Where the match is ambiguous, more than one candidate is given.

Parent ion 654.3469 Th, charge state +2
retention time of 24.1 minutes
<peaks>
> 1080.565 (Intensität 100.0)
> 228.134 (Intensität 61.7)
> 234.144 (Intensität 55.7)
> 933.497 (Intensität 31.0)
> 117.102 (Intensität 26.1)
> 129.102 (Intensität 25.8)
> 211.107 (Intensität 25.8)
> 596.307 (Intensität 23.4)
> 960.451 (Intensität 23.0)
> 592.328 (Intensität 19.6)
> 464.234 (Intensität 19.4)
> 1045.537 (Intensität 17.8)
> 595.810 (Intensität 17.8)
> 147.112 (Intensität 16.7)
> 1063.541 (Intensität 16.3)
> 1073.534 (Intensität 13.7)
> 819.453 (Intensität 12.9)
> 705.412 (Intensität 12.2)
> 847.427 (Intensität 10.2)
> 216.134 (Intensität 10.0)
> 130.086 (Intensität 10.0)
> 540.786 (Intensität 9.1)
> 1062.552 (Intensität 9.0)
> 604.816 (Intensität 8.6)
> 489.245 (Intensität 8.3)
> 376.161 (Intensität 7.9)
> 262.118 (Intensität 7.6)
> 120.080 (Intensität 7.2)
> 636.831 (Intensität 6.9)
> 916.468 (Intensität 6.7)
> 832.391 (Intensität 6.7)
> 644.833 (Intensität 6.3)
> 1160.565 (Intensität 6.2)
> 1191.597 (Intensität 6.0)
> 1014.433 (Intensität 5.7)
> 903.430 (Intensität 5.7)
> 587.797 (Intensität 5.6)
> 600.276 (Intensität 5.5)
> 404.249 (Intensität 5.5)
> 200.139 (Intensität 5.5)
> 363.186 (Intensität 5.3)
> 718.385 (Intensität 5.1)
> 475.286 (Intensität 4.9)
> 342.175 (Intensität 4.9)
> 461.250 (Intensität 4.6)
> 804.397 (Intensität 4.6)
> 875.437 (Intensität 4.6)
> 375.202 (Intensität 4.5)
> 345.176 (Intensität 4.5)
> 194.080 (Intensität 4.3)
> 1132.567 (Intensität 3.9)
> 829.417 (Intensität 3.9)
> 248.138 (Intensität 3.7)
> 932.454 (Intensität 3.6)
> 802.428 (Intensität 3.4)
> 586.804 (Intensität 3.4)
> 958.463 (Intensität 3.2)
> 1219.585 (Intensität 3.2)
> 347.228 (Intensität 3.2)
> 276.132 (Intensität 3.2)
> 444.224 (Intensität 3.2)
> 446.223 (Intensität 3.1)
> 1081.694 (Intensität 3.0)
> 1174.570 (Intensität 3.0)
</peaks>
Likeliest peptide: VQFNNLKTESK
Est. probability: 99%
Other contenders: none close
Chemical formula: C57H94N16O19; Precursor error: -6.8 ppm; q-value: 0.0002; Taxon: Flavobacterium johnsoniae
Annotation: 147.112 y1, 234.144 y2, 363.186 y3, 464.234 y4, 592.328 y5, 705.412 y6, 819.453 y7, 933.497 y8, 1080.565 y9, 540.786 y9++, 604.816 y10++, 228.134 b2, 375.202 b3, 489.245 b4, 129.102 y1-H2O, 130.086 y1-NH3, 216.134 y2-H2O, 345.176 y3-H2O, 446.223 y4-H2O, 802.428 y7-NH3, 916.468 y8-NH3, 1062.552 y9-H2O, 1063.541 y9-NH3, 1191.597 y10-NH3, 595.810 y10-H2O++, 596.307 y10-NH3++, 211.107 b2-NH3, 200.139 a2, 461.250 a4, 248.138 int QF-CO, 262.118 int FN, 276.132 int QF, 342.175 int NNL, 376.161 int FNN, 120.080 imm(F)

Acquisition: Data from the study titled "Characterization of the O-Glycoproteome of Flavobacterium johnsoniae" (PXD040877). organism=Flavobacterium johnsoniae UW101. The sample: strain: UW101; extract: SDS-PAGE gel bands, trypsin digest. Digestion enzyme: trypsin. Spectra from Orbitrap Fusion Lumos.